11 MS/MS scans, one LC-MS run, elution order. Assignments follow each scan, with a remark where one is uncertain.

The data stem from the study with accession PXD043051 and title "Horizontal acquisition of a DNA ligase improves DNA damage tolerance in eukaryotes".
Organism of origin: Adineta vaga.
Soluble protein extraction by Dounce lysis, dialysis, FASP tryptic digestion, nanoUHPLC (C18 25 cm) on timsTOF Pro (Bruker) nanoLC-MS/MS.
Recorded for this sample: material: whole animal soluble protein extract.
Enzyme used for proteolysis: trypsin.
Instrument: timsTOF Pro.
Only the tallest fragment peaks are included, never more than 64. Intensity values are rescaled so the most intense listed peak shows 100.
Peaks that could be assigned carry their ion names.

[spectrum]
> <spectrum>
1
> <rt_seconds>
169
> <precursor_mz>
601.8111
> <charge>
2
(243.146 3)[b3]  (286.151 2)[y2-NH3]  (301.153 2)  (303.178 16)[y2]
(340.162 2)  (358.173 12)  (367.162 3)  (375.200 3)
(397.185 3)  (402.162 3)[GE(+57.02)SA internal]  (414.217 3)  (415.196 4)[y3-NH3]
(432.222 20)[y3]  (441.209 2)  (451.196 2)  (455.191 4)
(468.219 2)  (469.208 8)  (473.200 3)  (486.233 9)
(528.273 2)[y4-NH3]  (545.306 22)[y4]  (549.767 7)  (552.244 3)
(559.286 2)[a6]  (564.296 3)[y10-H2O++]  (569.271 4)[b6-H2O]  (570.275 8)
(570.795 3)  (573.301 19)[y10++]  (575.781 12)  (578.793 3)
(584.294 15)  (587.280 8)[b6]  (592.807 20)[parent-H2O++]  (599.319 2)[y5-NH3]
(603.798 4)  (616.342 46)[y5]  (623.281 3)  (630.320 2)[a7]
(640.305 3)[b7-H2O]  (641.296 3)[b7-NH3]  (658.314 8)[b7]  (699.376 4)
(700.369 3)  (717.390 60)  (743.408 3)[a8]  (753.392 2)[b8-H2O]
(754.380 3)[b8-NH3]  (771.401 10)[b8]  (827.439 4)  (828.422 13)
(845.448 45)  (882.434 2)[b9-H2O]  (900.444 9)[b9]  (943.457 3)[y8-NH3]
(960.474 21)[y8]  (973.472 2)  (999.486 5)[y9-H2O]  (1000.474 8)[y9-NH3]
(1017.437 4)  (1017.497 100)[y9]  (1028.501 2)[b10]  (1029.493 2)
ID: GKGE(+57.02)SAAIEQR
Conf.: 0.60
Close rivals: other [0.40]
Neutral mass: 1201.608 Da

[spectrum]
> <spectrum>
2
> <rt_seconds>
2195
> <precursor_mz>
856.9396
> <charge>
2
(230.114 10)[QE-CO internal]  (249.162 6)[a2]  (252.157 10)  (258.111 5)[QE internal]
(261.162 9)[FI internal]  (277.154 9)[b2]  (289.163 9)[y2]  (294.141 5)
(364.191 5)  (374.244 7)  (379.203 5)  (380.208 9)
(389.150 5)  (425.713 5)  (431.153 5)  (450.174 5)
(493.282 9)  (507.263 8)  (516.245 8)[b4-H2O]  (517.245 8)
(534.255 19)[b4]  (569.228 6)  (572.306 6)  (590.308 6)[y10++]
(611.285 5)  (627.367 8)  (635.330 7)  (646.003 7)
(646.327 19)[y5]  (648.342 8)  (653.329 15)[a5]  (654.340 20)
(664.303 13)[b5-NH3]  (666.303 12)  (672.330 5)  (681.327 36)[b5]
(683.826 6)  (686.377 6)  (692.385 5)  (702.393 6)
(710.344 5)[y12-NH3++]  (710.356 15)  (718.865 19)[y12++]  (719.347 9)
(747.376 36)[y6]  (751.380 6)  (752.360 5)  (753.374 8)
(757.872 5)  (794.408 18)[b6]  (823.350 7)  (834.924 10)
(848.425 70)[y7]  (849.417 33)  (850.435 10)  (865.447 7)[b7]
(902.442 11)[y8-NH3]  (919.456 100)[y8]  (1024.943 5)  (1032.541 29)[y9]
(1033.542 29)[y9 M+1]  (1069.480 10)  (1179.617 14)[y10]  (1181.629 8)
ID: LYQEFIATTGK(+57.02)DNR
Conf.: 0.70
Close rivals: LYQEFIATTGKD(+57.02)NR [0.05]; other [0.25]
The site of the modification is ambiguous.
Neutral mass: 1711.865 Da

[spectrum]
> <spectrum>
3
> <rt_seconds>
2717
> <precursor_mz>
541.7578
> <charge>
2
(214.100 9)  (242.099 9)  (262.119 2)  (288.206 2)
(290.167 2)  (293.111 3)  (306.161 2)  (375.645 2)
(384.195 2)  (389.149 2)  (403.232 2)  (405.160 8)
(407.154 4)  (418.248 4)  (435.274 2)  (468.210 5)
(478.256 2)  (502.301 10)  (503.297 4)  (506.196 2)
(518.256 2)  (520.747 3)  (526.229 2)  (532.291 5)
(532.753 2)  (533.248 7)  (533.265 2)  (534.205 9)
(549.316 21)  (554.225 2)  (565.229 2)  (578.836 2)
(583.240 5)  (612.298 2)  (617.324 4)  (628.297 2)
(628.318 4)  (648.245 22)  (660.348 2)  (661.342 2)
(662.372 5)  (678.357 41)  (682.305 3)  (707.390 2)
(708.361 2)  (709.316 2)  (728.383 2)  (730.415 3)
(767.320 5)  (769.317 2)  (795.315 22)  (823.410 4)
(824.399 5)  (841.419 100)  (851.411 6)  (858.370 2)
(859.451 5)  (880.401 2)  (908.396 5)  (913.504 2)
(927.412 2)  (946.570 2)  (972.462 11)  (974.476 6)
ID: none found
Neutral mass: 1081.501 Da

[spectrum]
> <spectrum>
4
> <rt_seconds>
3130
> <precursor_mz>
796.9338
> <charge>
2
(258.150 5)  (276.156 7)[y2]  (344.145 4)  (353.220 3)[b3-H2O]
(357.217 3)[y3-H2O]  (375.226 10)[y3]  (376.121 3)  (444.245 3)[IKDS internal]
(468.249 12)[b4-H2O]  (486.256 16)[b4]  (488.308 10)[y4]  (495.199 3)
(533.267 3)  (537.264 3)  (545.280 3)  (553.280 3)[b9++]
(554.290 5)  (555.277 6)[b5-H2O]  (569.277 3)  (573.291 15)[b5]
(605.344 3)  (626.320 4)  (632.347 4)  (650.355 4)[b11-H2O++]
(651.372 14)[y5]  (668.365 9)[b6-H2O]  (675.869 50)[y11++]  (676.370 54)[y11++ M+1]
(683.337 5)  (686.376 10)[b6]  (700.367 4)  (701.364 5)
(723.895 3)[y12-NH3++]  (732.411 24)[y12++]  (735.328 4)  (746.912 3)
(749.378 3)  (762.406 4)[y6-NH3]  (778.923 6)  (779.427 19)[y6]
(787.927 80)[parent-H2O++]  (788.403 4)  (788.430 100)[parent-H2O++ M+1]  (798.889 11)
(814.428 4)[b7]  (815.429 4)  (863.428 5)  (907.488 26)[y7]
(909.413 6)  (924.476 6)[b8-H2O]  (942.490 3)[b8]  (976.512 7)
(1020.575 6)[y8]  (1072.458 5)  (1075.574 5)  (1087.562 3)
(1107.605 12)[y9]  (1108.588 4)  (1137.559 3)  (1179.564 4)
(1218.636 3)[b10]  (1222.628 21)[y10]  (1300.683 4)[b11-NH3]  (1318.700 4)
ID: EIKDSLQQYLVEK
Conf.: 0.75
Close rivals: other [0.25]
Neutral mass: 1591.853 Da

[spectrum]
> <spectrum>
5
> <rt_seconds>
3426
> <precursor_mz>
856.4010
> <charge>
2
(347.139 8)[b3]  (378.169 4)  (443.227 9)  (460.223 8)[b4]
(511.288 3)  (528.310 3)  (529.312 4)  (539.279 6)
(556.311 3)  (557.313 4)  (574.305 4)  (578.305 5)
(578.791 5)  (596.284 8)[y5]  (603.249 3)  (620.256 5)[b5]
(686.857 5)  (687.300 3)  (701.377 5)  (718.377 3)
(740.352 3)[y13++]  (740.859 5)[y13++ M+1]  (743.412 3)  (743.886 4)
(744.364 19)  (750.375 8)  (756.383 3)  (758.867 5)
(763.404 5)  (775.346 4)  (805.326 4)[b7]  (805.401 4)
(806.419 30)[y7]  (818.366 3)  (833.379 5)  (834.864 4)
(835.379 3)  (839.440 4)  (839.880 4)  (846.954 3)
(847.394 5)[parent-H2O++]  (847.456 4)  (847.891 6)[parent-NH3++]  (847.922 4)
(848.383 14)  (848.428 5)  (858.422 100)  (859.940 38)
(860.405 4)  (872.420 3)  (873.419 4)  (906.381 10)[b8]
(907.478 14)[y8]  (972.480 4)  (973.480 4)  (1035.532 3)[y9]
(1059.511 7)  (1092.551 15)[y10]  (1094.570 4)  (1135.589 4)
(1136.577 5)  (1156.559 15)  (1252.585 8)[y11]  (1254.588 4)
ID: TMNLC(+57.02)GQTPLFC(+57.02)AAK
Conf.: 0.99
Monoisotopic mass: 1710.7892 Da
Explained intensity: 26%
Cleavages seen: 8 of 14
Neutral mass: 1710.787 Da
Order not fixed by the main ion series: T1-M2, P9-L10, F11-K15

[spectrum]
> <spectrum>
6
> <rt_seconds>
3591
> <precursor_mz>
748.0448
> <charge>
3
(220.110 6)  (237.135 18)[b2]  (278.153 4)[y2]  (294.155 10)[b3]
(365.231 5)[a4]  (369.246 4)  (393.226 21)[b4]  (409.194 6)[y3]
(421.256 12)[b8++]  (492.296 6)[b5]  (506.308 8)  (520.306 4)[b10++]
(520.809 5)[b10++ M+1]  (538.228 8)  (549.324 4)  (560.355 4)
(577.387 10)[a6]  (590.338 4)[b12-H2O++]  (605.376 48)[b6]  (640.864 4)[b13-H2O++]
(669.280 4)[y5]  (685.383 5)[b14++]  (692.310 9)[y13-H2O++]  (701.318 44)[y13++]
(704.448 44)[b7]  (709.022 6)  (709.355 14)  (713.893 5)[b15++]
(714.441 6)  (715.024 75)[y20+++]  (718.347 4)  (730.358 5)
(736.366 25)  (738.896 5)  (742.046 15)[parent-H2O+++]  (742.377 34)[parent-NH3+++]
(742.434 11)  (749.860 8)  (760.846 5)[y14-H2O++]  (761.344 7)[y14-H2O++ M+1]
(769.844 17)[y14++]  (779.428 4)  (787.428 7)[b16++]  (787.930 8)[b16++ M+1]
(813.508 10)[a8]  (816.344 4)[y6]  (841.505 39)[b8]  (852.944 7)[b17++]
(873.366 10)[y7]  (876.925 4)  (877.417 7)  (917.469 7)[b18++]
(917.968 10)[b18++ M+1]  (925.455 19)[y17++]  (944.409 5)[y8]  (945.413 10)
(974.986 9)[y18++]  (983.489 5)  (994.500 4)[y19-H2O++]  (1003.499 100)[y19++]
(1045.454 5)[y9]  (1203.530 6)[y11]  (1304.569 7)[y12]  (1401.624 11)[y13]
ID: VHGVVLVHPTGTTAGFMEMMK
Conf.: 0.75
Close rivals: other [0.25]
Neutral mass: 2241.113 Da

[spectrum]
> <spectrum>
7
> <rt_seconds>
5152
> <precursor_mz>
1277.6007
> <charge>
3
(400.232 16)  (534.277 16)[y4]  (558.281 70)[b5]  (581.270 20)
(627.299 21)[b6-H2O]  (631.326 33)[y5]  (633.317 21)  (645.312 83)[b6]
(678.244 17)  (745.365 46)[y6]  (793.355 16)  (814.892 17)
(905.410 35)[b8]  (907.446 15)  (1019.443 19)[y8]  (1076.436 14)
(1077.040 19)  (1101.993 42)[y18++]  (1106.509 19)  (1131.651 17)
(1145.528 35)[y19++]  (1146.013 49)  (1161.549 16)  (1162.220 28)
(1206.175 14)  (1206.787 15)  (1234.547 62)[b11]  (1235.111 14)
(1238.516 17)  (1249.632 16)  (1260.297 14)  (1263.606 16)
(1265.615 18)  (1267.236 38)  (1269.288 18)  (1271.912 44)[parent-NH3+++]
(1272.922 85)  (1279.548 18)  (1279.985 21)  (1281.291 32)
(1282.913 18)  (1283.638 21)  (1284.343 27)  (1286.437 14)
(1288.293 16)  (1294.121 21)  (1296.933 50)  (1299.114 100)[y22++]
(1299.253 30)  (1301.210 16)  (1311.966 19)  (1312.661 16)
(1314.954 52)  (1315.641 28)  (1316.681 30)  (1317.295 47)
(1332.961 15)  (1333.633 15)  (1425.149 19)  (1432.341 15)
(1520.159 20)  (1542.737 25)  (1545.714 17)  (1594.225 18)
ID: ETDVISPYAEEPPISPVLSE(+14.02)E(+14.02)NQQMNC(+57.02)NPEVMR
Conf.: 0.30
Close rivals: other [0.70]
Neutral mass: 3829.780 Da

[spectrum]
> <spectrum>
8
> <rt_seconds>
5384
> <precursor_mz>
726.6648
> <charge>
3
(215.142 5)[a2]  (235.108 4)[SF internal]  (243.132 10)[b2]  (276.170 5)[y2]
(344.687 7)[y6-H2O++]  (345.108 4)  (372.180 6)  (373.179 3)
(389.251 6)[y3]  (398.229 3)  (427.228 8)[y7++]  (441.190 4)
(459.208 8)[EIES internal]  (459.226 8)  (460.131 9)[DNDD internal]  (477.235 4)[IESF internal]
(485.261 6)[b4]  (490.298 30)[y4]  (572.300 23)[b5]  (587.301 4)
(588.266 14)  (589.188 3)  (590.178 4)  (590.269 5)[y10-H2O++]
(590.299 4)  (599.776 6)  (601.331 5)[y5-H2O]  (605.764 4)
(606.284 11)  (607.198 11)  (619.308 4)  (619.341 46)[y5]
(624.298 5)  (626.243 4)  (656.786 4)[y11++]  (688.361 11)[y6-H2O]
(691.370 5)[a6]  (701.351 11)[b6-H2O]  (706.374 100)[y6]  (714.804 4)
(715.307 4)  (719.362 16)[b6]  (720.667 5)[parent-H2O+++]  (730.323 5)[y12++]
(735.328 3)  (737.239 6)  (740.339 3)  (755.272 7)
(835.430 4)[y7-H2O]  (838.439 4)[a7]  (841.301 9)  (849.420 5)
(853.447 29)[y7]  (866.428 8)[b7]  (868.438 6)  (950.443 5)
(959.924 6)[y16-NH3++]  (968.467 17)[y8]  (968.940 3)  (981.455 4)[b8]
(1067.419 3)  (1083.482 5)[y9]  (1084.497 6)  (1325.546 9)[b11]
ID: IEIESFFDNDDFSETLTR
Conf.: 0.75
Close rivals: other [0.25]
Neutral mass: 2176.973 Da

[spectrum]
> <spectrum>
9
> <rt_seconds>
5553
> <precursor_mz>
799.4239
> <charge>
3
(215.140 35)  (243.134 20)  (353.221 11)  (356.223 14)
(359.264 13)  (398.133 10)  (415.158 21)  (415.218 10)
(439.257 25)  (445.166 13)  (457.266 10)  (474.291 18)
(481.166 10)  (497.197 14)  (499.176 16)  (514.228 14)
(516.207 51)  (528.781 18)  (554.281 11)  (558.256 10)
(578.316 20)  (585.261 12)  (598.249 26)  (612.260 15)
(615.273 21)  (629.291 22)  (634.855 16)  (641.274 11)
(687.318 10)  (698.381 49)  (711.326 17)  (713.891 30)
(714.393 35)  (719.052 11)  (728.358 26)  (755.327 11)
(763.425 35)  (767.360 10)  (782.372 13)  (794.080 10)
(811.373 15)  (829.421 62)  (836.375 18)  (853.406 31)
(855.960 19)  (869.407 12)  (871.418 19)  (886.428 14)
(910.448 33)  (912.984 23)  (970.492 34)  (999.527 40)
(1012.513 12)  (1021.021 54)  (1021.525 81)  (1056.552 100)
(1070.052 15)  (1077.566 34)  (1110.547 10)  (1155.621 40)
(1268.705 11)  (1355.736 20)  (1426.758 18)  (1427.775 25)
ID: no reliable match
Neutral mass: 2395.250 Da

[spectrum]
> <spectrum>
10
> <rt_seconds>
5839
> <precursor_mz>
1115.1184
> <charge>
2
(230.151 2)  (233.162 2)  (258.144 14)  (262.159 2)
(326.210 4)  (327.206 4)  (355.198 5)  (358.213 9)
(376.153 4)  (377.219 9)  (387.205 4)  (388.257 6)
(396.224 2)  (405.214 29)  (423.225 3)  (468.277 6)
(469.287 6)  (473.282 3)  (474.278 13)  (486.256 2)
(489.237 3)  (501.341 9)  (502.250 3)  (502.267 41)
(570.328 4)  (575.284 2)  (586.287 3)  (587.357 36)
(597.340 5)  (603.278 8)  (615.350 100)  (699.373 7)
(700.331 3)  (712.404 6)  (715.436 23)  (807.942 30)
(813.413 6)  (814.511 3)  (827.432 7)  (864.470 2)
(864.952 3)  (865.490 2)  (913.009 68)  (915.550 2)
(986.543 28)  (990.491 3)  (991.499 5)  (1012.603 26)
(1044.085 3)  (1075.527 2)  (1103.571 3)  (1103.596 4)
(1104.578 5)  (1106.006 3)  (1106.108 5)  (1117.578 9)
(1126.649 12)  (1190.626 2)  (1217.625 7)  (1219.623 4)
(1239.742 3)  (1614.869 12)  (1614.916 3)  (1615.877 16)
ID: no peptide assigned
Neutral mass: 2228.222 Da

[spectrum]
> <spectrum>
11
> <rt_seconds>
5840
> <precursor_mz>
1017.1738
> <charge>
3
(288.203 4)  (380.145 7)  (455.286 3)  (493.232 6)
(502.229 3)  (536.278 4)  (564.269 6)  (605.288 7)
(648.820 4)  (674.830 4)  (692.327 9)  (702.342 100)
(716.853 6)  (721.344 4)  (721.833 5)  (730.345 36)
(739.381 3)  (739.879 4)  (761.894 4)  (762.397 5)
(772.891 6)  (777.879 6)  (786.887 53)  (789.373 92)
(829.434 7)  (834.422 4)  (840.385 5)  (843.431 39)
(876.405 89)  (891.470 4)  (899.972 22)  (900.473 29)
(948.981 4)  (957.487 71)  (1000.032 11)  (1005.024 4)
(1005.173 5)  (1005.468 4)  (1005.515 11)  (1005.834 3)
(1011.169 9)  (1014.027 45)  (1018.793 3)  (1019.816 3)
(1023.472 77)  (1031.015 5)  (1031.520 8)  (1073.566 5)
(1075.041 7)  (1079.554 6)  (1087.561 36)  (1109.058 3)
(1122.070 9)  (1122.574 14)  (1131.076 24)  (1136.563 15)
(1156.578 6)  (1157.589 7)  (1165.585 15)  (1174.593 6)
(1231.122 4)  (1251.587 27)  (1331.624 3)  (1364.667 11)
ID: none found
Neutral mass: 3048.500 Da